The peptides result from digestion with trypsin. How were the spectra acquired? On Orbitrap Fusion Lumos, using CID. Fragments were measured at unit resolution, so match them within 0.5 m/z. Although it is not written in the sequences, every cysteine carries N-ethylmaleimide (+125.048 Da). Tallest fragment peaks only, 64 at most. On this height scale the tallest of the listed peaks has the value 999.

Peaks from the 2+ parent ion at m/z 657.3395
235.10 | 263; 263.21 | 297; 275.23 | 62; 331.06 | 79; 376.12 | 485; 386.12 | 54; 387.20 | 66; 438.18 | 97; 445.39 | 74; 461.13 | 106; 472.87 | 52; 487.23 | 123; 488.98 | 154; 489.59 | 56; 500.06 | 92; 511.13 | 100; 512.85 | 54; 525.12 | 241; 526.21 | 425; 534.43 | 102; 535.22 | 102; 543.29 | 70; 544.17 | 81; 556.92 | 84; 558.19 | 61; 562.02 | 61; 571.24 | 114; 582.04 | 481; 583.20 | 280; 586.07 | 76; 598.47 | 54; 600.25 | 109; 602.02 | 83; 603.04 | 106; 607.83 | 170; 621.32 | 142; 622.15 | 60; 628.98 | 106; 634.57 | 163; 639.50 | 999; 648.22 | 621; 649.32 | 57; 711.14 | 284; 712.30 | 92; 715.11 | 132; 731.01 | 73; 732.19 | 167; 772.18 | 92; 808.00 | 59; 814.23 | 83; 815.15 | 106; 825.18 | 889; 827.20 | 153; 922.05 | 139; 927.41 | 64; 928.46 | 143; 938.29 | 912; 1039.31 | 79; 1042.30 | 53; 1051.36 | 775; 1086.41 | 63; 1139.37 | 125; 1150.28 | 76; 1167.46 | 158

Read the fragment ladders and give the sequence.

A neutral mass of 1312.664 Da follows from the precursor at m/z 657.3395 with charge 2+.

The y series is read from the C-terminus and starts from water plus a proton (19.018):
y? 438.18: +419.16 = a gap that this step does not resolve
y? 525.12: +86.94 = S
y? 582.04: +56.92 = G
y? 711.14: +129.10 = E
y? 825.18: +114.04 = N
y? 938.29: +113.11 = L/I
y? 1051.36: +113.07 = L/I
Intact peptide (MH+) less the final y ion: 262.31 = tentatively D + F, or D + M(+15.99), or M + M, or V + Y, order unknown

With a proton (1.007) as the starting point, the b ladder from the N-terminus reads:
b? 376.12: +375.11 = tentatively C(+125.05) + F, or C(+125.05) + M(+15.99), order unknown
b? 603.04: +226.92 = tentatively A + R, or K/Q + V, or L/I + N, order unknown
b? 732.19: +129.15 = E
b? 1039.31: +307.12 = a gap that this step does not resolve
b? 1167.46: +128.15 = K/Q
Beyond the last b ion, up to the whole peptide (MH+, less water): 128.20 = K/Q

b 1039.31 plus y 438.18 differs from the neutral mass plus two protons by 162.81 = Y

Combined: {262.31}LLNEGSY(K/Q)(K/Q). These steps give only the mass of each gap. Each L may be isoleucine.

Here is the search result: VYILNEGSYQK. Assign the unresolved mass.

The gap of 262.31 is VY, calculated 262.132.
The whole peptide comes to 1312.666 Da, against 1312.664 measured.

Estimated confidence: secure, 99%
Annotation: y8 at 938.29, y7 at 825.18, y9 at 1051.36, precursor-18^2 at 648.22, b3 at 376.12, y5 at 582.04, y9^2 at 526.21, y6 at 711.14, a2 at 235.10, y4 at 525.12, y10^2 at 607.83, b6 at 732.19, b10 at 1167.46, b6-17 at 715.11, a10 at 1139.37, b5 at 603.04, a4 at 461.13, y3 at 438.18, y6 isotope at 712.30, b7-17 at 772.18, b9 at 1039.31, b10-17 at 1150.28, b5-17 at 586.07